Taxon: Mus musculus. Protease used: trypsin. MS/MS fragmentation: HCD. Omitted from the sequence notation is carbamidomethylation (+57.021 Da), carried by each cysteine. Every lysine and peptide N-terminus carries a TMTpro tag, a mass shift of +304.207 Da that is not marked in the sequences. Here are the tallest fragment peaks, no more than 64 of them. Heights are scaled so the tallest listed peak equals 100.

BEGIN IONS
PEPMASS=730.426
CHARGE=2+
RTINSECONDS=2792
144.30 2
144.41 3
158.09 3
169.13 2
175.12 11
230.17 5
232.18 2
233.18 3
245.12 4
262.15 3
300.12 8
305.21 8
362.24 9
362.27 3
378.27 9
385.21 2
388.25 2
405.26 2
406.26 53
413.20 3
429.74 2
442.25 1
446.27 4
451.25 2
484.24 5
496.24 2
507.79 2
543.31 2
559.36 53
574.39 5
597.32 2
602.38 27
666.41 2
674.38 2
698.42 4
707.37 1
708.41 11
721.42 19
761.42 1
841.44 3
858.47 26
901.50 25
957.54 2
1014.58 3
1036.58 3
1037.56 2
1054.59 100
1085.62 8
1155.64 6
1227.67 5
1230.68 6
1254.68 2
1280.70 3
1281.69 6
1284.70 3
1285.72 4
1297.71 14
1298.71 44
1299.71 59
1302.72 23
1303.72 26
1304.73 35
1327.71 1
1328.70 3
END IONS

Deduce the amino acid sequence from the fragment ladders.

Precursor at m/z 730.426 and 2+, hence neutral mass 1458.837 Da.

From the C-terminus, the y series, with water plus one proton (19.018) as its origin:
y1 175.12: +156.10 = R
y2 262.15: +87.03 = S
y4 446.27: +184.12 = a gap that fits A + L/I (order open)
y5 559.36: +113.09 = L/I
y6 674.38: +115.02 = D
y7 761.42: +87.04 = S
y8 858.47: +97.05 = P
y9 957.54: +99.07 = V
y10 1054.59: +97.05 = P
Mass difference, last y ion to MH+: 405.25 = T with the terminal +304.21

b series, read from the N-terminus, beginning at a proton (1.007):
b1 406.26: +405.25 = T with the terminal +304.21
b3 602.38: +196.12 = a gap that fits P + V (order open)
b ion 901.50: +299.12 = a gap of unknown composition
b ion 1014.58: +113.08 = L/I
b ion 1085.62: +71.04 = A
Final b -> MH+ less water: 356.21 = a gap of unknown composition

b 1085.62 plus y 262.15 differs from the neutral mass plus two protons by 113.08 = L/I

The matched peptide reads TPVPSDIAISR and has a calculated mass of 1458.837 Da. The masses do not tell L from I, so that choice is not read from the ladders.

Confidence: 99%
Explained peaks: 1054.59 (y10); 406.26 (b1); 559.36 (y5); 602.38 (b3); 858.47 (y8); 901.50 (b6); 721.42 (p-H2O 2+); 175.12 (y1); 378.27 (a1); 1085.62 (b8); 300.12 (int(PSD)); 305.21 (intact tag); 574.39 (a3); 484.24 (int(PSDIA)); 245.12 (y2-NH3); 446.27 (y4); 158.09 (y1-NH3); 1014.58 (b7); 413.20 (int(PSDI)); 262.15 (y2); 1036.58 (y10-H2O); 841.44 (y8-NH3); 957.54 (y9); 674.38 (y6); 597.32 (int(PSDIAI)); 496.24 (int(PVPSD)); 429.74 (y8 2+); 1037.56 (y10-NH3); 761.42 (y7)